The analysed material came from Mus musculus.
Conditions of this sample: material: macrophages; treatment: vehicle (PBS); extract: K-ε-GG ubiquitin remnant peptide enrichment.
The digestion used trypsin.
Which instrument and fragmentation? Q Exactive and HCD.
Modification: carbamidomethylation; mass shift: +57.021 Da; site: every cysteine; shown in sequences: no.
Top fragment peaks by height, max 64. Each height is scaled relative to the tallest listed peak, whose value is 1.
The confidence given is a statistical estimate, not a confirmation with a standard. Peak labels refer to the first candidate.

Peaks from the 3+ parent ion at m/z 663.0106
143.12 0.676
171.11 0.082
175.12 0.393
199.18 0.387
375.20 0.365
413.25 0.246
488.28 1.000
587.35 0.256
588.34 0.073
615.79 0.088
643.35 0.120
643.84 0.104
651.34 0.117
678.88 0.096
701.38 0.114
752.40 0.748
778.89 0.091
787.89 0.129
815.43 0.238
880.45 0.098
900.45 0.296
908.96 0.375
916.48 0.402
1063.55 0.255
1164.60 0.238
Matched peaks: y1 +R = 175.12, y3 +AE = 375.20, y4 +I = 488.28, y5 +V = 587.35, y7 +NN = 815.43, y8 +T = 916.48, y9 +F = 1063.55, y10 +T = 1164.60, y11 2+ +H = 651.34, y13 2+ +CL = 787.89, y14 2+ +K[GG] = 908.96, b2 +GL = 171.11, b3 +K[GG] = 413.25, y13-H2O 2+ = 778.89, y14-NH3 2+ = 900.45, a2 = 143.12
Proposed sequence: GLK[GG]CLHTFTNNVIAER
Match probability: 99%
Runners-up: none in contention
Mass error: -0.3 ppm | Explained intensity: 74% | Cleavages seen: 11 of 15 | Residues whose order the peaks leave open: G1-L2, C4-L5, A14-E15